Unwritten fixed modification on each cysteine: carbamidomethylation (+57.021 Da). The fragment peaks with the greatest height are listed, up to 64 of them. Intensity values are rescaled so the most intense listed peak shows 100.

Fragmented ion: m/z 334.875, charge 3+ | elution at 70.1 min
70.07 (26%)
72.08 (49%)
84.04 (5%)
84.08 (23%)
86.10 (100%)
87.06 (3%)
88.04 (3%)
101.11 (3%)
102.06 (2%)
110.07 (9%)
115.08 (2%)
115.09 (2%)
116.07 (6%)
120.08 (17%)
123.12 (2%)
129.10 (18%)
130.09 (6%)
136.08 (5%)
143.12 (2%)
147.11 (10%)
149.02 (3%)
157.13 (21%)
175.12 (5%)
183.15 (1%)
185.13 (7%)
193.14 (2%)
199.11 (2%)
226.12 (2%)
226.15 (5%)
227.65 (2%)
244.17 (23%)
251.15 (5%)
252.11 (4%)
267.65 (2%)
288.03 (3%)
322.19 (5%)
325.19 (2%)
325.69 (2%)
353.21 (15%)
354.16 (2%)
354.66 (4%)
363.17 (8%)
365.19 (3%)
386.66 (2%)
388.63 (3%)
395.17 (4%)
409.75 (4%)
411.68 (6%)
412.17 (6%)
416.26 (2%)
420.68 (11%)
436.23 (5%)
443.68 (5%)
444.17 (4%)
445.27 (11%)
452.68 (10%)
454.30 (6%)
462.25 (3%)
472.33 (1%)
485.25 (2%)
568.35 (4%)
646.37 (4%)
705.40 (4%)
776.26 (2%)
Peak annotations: 147.11 = y1, 244.17 = y2, 454.30 = y4, 227.65 = y4 2+, 568.35 = y5, 705.40 = y6, 353.21 = y6 2+, 409.75 = y7 2+, 445.27 = y8 2+, 185.13 = b2, 646.37 = b6, 129.10 = y1-H2O, 130.09 = y1-NH3, 226.15 = y2-H2O, 157.13 = a2, 251.15 = LH internal, 252.11 = HN internal, 322.19 = ALH internal, 325.19 = NPL internal, 365.19 = LHN internal, 436.23 = ALHN internal, 462.25 = LHNP internal, 70.07 = imm. P, 84.08 = imm. K-NH3, 86.10 = imm. L/I, 87.06 = imm. N, 101.11 = imm. K, 110.07 = imm. H
Proposed peptide: LALHNPLPK
Est. probability: 0.99
Modified residues: none
Matched intensity: 64%
Bond coverage: 8 of 8
Protein: TERF1-interacting nuclear factor 2 (TINF2, Q9BSI4)
Protein positions: 225-233
Taxon: Homo sapiens
Observed mass: 1001.603 Da

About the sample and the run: This one is from Homo sapiens. Sample conditions: material: glioblastoma cell line cells. Fragmentation | HCD.